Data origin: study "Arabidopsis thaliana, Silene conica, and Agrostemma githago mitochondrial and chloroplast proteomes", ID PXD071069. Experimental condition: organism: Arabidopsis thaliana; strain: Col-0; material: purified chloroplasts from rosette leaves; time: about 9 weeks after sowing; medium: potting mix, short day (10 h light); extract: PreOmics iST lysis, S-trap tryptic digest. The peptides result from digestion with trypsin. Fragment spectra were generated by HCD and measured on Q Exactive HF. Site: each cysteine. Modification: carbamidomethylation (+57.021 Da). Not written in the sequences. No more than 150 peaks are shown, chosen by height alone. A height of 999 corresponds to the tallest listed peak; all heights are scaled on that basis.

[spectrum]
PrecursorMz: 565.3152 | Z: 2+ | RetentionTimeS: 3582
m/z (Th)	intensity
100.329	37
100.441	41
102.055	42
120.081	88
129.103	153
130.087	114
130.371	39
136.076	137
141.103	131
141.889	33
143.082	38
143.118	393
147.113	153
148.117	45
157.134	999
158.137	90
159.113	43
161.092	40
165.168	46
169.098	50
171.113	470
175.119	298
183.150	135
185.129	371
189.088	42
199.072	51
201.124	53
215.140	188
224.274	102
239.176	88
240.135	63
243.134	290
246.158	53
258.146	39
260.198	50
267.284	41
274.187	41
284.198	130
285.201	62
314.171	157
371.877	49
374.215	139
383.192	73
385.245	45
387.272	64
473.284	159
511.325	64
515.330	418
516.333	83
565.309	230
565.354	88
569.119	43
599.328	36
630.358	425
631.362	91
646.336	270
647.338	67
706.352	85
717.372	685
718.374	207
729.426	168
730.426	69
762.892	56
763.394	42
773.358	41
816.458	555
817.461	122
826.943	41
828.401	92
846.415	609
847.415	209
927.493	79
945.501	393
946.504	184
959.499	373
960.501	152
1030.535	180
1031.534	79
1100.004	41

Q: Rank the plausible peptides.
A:
- ALESVDGALVR: 0.99

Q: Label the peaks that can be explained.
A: 175.119 -> y1 +R, 274.187 -> y2 +V, 387.272 -> y3 +L, 515.330 -> y5 +GA, 630.358 -> y6 +D, 729.426 -> y7 +V, 816.458 -> y8 +S, 945.501 -> y9 +E, 185.129 -> b2 +AL, 314.171 -> b3 +E, 927.493 -> y9-H2O, 383.192 -> b4-H2O, 157.134 -> a2, 284.198 -> internal-ALV, 102.055 -> imm(E), 158.137 -> a2 isotope, 516.333 -> y5 isotope, 631.362 -> y6 isotope, 730.426 -> y7 isotope, 817.461 -> y8 isotope, 946.504 -> y9 isotope

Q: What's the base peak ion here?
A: Assignment for m/z 157.134: a2, i.e. the first 2 residues (AL), charge 1+, minus CO.

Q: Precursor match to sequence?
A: Calculated m/z 565.3142 implies an error of +1.7 ppm.